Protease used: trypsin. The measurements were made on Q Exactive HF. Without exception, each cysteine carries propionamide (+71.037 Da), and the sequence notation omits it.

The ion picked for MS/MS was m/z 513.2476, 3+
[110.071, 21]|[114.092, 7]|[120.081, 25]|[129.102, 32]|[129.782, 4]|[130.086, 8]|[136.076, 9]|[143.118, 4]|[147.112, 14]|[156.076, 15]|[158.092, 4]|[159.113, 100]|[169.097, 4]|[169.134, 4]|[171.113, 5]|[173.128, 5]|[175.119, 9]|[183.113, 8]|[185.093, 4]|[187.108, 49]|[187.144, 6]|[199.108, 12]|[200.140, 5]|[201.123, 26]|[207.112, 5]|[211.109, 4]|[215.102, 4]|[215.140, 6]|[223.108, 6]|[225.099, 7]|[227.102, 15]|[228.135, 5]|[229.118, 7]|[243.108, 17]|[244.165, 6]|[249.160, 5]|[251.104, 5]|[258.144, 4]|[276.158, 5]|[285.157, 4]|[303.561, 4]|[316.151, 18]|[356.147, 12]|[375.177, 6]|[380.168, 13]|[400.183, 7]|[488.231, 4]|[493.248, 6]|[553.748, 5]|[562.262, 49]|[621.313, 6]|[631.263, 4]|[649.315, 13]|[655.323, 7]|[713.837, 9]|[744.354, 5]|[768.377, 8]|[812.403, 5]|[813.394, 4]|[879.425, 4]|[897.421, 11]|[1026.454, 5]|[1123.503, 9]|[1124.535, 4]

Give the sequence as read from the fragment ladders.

At charge 3+, a precursor m/z of 513.2476 gives a neutral mass of 1536.721 Da.

y series, C-terminal residue first, counted from water plus a proton (19.018):
y1 156.076: +137.058 = H
y2 243.108: +87.032 = S
y3 380.168: +137.060 = H
y4 493.248: +113.080 = L/I
y5 621.313: +128.065 = Q
y6 768.377: +147.064 = F
y7 897.421: +129.044 = E
y8 1026.454: +129.033 = E
y9 1123.503: +97.049 = P
Last y -> MH+ (whole peptide): 414.23 = a gap that this step does not resolve

b series from the N-terminal end, starting value H+ (1.007):
b2 187.108: +186.101 = a gap that fits S + V (order open)
b3 316.151: +129.043 = E

Joining the ladders at b 316.151 and y 1123.503: 99.08 = V

What the steps support is [gap 186.101]EVPEEFQLHSH; they leave the rest open. L = Leu or Ile.

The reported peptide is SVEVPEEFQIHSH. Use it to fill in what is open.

The gap of 186.101 is SV, calculated 186.100.
Whole peptide: calculated 1536.721 Da, measured 1536.721.

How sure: 99%
Fragment assignments:
a2 159.113
y9++ 562.262
b2 187.108
internal VE-CO 201.123
imm(F) 120.081
imm(H) 110.071
b3 316.151
y2 243.108
internal PE 227.102
y1 156.076
y3 380.168
internal PEE 356.147
internal PE-CO 199.108
y7 897.421
y9 1123.503
y6 768.377
internal VE 229.118
y2-H2O 225.099
y5 621.313
y4 493.248
y8 1026.454
y9-NH3++ 553.748
internal PEEFQI 744.354
internal VE-H2O 211.109
b2-H2O 169.097